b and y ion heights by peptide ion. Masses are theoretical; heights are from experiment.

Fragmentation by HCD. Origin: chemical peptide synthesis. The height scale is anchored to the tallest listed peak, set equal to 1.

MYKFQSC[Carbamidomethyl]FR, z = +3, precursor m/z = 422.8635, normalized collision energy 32
m/z: 175.119 | I: 0.220 (y1)
m/z: 212.107 | I: 0.010 (b3(2+))
m/z: 241.613 | I: 0.010 (y3(2+))
m/z: 295.111 | I: 0.020 (b2)
m/z: 322.187 | I: 0.160 (y2)
m/z: 423.206 | I: 0.060 (b3)
m/z: 482.218 | I: 0.200 (y3)
m/z: 486.740 | I: 0.300 (y7(2+))
m/z: 568.271 | I: 0.060 (y8(2+))
m/z: 569.250 | I: 0.510 (y4)
m/z: 697.309 | I: 0.410 (y5)
m/z: 844.377 | I: 1.000 (y6)
m/z: 972.472 | I: 0.030 (y7)

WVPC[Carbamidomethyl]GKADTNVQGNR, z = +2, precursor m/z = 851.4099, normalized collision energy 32
m/z: 286.155 | I: 0.030 (b2)
m/z: 346.183 | I: 0.020 (y3)
m/z: 474.242 | I: 0.020 (y4)
m/z: 580.294 | I: 0.020 (y11(2+))
m/z: 660.310 | I: 0.090 (y12(2+))
m/z: 687.353 | I: 0.020 (y6)
m/z: 708.836 | I: 1.000 (y13(2+))
m/z: 758.370 | I: 0.040 (y14(2+))
m/z: 788.401 | I: 0.060 (y7)
m/z: 903.428 | I: 0.060 (y8)
m/z: 974.465 | I: 0.100 (y9)
m/z: 1102.560 | I: 0.020 (y10)
m/z: 1159.581 | I: 0.070 (y11)
m/z: 1319.612 | I: 0.020 (y12)
m/z: 1416.665 | I: 0.100 (y13)

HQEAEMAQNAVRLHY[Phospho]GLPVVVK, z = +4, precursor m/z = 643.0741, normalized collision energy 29
m/z: 147.113 | I: 0.280 (y1)
m/z: 246.181 | I: 0.220 (y2)
m/z: 266.125 | I: 0.170 (b2)
m/z: 271.189 | I: 0.030 (y5(2+))
m/z: 298.127 | I: 0.050 (b5(2+))
m/z: 345.250 | I: 0.120 (y3)
m/z: 363.647 | I: 0.070 (b6(2+))
m/z: 395.167 | I: 0.060 (b3)
m/z: 399.166 | I: 0.180 (b7(2+))
m/z: 463.195 | I: 0.040 (b8(2+))
m/z: 466.204 | I: 0.160 (b4)
m/z: 510.957 | I: 0.020 (y13(3+))
m/z: 520.217 | I: 0.070 (b9(2+))
m/z: 539.263 | I: 0.100 (b14(3+))
m/z: 541.371 | I: 0.270 (y5)
m/z: 546.286 | I: 0.050 (y9(2+))
m/z: 548.971 | I: 0.070 (y14(3+))
m/z: 555.735 | I: 0.070 (b10(2+))
m/z: 591.657 | I: 0.120 (y15(3+))
m/z: 595.247 | I: 0.930 (b5)
m/z: 602.828 | I: 0.030 (y10(2+))
m/z: 615.336 | I: 0.160 (y16(3+))
m/z: 620.273 | I: 0.100 (b15(3+))
m/z: 659.016 | I: 0.070 (y17(3+))
m/z: 676.975 | I: 0.390 (b17(3+))
m/z: 680.879 | I: 0.120 (y11(2+))
m/z: 683.320 | I: 0.090 (b12(2+))
m/z: 709.326 | I: 0.110 (b18(3+))
m/z: 711.476 | I: 0.110 (y7)
m/z: 726.288 | I: 0.890 (b6)
m/z: 730.413 | I: 0.500 (y12(2+))
m/z: 739.862 | I: 0.170 (b13(2+))
m/z: 742.349 | I: 0.270 (b19(3+))
m/z: 765.931 | I: 0.420 (y13(2+))
m/z: 768.724 | I: 0.060 (y20(3+))
m/z: 775.372 | I: 0.080 (b20(3+))
m/z: 797.325 | I: 0.450 (b7)
m/z: 808.392 | I: 0.090 (b14(2+))
m/z: 811.410 | I: 0.100 (y21(3+))
m/z: 822.953 | I: 1.000 (y14(2+))
m/z: 886.982 | I: 0.200 (y15(2+))
m/z: 922.501 | I: 0.250 (y16(2+))
m/z: 925.383 | I: 0.110 (b8)
m/z: 954.506 | I: 0.130 (y8)
m/z: 958.417 | I: 0.040 (b16(2+))
m/z: 988.021 | I: 0.080 (y17(2+))
m/z: 1014.959 | I: 0.200 (b17(2+))

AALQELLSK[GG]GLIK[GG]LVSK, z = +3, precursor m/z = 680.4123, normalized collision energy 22
m/z: 143.081 | I: 0.171 (b2)
m/z: 147.113 | I: 0.129 (y1)
m/z: 234.145 | I: 0.229 (y2)
m/z: 256.166 | I: 0.271 (b3)
m/z: 333.213 | I: 0.086 (y3)
m/z: 384.224 | I: 0.200 (b4)
m/z: 401.263 | I: 0.071 (y6(2+))
m/z: 446.297 | I: 0.086 (y4)
m/z: 457.805 | I: 0.071 (y7(2+))
m/z: 486.316 | I: 0.157 (y8(2+))
m/z: 513.267 | I: 0.186 (b5)
m/z: 534.806 | I: 0.043 (b9(2+))
m/z: 563.317 | I: 0.057 (b10(2+))
m/z: 607.385 | I: 0.171 (y9(2+))
m/z: 619.859 | I: 0.100 (b11(2+))
m/z: 626.351 | I: 0.243 (b6)
m/z: 650.901 | I: 0.543 (y10(2+))
m/z: 676.401 | I: 0.086 (b12(2+))
m/z: 688.435 | I: 0.328 (y5)
m/z: 707.443 | I: 0.471 (y11(2+))
m/z: 739.435 | I: 0.271 (b7)
m/z: 763.985 | I: 0.529 (y12(2+))
m/z: 797.470 | I: 0.114 (b13(2+))
m/z: 801.519 | I: 0.328 (y6)
m/z: 826.467 | I: 0.057 (b8)
m/z: 828.506 | I: 1.000 (y13(2+))
m/z: 854.012 | I: 0.071 (b14(2+))
m/z: 892.536 | I: 0.971 (y14(2+))
m/z: 903.546 | I: 0.200 (b15(2+))
m/z: 914.603 | I: 0.029 (y7)
m/z: 947.062 | I: 0.314 (b16(2+))
m/z: 949.078 | I: 0.486 (y15(2+))
m/z: 971.625 | I: 0.186 (y8)
m/z: 1068.605 | I: 0.057 (b9)
m/z: 1125.626 | I: 0.057 (b10)
m/z: 1238.710 | I: 0.071 (b11)
m/z: 1351.794 | I: 0.029 (b12)

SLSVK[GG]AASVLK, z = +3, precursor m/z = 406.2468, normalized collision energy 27
m/z: 147.113 | I: 0.240 (y1)
m/z: 201.123 | I: 0.540 (b2)
m/z: 223.652 | I: 0.010 (y4(2+))
m/z: 259.171 | I: 0.010 (y5(2+))
m/z: 260.197 | I: 0.270 (y2)
m/z: 288.155 | I: 0.100 (b3)
m/z: 315.184 | I: 0.030 (b5(2+))
m/z: 359.265 | I: 0.060 (y3)
m/z: 386.222 | I: 0.020 (b7(2+))
m/z: 415.758 | I: 0.610 (y7(2+))
m/z: 446.297 | I: 0.390 (y4)
m/z: 465.293 | I: 0.190 (y8(2+))
m/z: 508.809 | I: 0.420 (y9(2+))
m/z: 517.334 | I: 0.450 (y5)
m/z: 565.351 | I: 0.030 (y10(2+))
m/z: 588.372 | I: 1.000 (y6)
m/z: 629.362 | I: 0.020 (b5)
m/z: 700.399 | I: 0.030 (b6)
m/z: 771.436 | I: 0.010 (b7)
m/z: 830.509 | I: 0.560 (y7)